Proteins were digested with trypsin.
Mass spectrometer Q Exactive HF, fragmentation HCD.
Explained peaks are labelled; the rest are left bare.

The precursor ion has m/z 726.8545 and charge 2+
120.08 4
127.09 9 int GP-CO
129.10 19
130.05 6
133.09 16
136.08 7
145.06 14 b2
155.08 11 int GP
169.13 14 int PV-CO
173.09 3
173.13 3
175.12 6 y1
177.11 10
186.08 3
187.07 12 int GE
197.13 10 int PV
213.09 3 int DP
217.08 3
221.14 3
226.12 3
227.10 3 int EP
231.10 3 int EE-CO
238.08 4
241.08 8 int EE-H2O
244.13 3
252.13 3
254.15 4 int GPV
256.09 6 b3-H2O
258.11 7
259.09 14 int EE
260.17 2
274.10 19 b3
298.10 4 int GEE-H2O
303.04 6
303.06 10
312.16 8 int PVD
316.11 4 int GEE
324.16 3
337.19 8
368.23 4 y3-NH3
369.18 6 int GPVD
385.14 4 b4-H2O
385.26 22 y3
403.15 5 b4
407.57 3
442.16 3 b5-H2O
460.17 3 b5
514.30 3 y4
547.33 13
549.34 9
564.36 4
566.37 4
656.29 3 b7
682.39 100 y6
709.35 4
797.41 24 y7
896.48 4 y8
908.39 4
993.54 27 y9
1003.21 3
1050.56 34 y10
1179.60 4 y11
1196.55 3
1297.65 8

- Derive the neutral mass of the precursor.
  1451.694 Da, from (m/z − 1.00728) × 2.

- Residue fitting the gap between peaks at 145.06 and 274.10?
  The gap amounts to 129.04; the matching residue is glutamate (E) at residue mass 129.04.

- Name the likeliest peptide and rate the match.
  SGEEGPVDPAEPIR (firm, 99%)